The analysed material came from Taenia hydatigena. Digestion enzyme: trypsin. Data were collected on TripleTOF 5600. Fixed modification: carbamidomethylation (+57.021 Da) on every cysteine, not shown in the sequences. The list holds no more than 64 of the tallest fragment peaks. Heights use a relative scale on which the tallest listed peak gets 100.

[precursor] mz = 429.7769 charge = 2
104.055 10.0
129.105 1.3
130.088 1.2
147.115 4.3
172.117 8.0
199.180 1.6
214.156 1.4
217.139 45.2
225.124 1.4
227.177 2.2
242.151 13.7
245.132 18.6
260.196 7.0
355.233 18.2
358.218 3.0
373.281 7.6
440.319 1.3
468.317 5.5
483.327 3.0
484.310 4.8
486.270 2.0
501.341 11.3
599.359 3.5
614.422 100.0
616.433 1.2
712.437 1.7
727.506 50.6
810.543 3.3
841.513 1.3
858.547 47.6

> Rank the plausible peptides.
- MLLQLLK [99%]

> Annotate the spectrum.
immonium M = 104.055; y1-NH3 = 130.088; y1 = 147.115; LL-CO internal = 199.180; LQ-CO internal = 214.156; a2 = 217.139; LL internal = 227.177; LQ internal = 242.151; b2 = 245.132; y2 = 260.196; LLQ internal = 355.233; b3 = 358.218; y3 = 373.281; LLQL internal = 468.317; y4-H2O = 483.327; y4-NH3 = 484.310; b4 = 486.270; y4 = 501.341; b5 = 599.359; y5 = 614.422; b6 = 712.437; y6 = 727.506; prec = 858.547

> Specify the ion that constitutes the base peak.
Assignment for m/z 614.422: y5, i.e. the last 5 residues (LQLLK), charge 1+.

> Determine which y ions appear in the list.
y1, y2, y3, y4, y5 and y6.

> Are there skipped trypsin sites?
None.